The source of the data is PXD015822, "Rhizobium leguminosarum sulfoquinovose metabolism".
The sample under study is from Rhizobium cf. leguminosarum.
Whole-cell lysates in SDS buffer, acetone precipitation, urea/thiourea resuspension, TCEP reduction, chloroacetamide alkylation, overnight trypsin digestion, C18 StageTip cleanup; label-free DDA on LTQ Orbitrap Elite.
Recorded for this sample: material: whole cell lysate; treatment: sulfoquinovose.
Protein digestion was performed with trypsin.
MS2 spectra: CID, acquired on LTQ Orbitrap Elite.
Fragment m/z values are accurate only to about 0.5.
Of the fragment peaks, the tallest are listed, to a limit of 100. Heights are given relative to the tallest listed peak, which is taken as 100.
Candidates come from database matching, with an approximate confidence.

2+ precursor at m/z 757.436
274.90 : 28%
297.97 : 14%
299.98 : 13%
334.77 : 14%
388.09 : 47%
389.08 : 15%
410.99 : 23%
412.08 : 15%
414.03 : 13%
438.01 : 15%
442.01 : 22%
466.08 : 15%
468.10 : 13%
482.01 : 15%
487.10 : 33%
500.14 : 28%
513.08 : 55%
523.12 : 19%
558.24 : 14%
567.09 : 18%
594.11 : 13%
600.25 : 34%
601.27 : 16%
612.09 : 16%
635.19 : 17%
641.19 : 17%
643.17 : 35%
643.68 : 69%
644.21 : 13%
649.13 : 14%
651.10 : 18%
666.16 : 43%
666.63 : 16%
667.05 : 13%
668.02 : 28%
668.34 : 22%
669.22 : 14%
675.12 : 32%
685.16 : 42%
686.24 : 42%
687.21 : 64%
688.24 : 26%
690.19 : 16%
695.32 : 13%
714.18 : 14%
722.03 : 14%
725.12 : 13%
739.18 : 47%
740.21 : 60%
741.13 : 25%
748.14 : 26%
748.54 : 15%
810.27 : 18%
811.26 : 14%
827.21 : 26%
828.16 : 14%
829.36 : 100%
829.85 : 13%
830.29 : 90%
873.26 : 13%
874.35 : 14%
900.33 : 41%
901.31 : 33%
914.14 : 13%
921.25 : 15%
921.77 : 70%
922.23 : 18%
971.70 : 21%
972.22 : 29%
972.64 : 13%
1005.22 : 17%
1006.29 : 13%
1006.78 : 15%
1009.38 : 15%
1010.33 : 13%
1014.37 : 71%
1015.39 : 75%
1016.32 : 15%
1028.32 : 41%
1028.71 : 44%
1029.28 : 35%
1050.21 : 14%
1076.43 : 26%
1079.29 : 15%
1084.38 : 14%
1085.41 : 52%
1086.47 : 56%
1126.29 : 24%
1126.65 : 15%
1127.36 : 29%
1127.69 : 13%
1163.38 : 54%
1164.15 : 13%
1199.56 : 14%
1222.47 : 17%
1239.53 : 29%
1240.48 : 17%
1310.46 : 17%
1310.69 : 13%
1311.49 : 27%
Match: DISLANAAASLVIAGK
Certainty: 0.90
Elemental formula: C66H116N18O22
Calculated mass: 1512.8512 Da
Bond coverage: 11 of 15
Residues the ladder does not order: D1-I2, S3-L4, G15-K16
Ion assignments: 274.90 -> y3, 297.97 -> b3-H2O, 388.09 -> y4, 389.08 -> y4 13C, 410.99 -> b4-H2O, 482.01 -> b5-H2O, 487.10 -> y5, 500.14 -> b5, 600.25 -> y6, 601.27 -> y6 13C, 643.68 -> y14++, 685.16 -> b7, 687.21 -> y7, 688.24 -> y7 13C, 739.18 -> b8-NH3, 748.14 -> parent-H2O++, 827.21 -> b9, 828.16 -> b9 13C, 829.36 -> y9, 900.33 -> y10, 1009.38 -> b11-H2O, 1014.37 -> y11, 1085.41 -> y12, 1222.47 -> b13-NH3, 1239.53 -> b13, 1240.48 -> b13 13C, 1310.46 -> b14